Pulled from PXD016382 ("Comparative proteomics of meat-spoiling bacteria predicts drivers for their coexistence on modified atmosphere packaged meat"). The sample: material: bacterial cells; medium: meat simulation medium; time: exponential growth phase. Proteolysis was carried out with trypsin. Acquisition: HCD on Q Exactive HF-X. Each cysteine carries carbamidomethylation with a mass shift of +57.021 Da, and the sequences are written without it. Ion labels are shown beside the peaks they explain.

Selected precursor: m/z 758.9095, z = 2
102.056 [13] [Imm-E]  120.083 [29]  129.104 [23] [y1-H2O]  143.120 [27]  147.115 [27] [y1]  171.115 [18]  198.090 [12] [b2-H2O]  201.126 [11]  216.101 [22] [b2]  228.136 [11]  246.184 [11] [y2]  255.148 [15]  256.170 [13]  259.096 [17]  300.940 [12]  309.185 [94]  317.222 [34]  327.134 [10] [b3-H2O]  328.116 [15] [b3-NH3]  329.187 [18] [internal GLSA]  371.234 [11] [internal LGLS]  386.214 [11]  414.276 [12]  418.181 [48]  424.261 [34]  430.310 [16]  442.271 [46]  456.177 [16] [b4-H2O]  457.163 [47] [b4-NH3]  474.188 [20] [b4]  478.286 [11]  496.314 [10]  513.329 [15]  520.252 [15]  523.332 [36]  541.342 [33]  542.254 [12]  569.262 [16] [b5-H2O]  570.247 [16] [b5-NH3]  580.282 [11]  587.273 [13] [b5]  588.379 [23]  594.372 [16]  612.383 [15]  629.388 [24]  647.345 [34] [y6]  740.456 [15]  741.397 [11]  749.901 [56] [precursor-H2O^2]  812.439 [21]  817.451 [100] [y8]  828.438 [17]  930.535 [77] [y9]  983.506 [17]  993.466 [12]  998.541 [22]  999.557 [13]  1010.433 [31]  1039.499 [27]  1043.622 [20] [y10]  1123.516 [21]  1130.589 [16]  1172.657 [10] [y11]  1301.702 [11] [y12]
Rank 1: QSEEILGLSANEVK [0.99]
Mods: none
Share of listed intensity explained: 40%
Bonds covered: 8 of 13
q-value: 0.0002
Source protein: Cation-translocating P-type ATPase (RAK27_03330, A0AAW9JVL0)
Precursor neutral mass: 1515.804 Da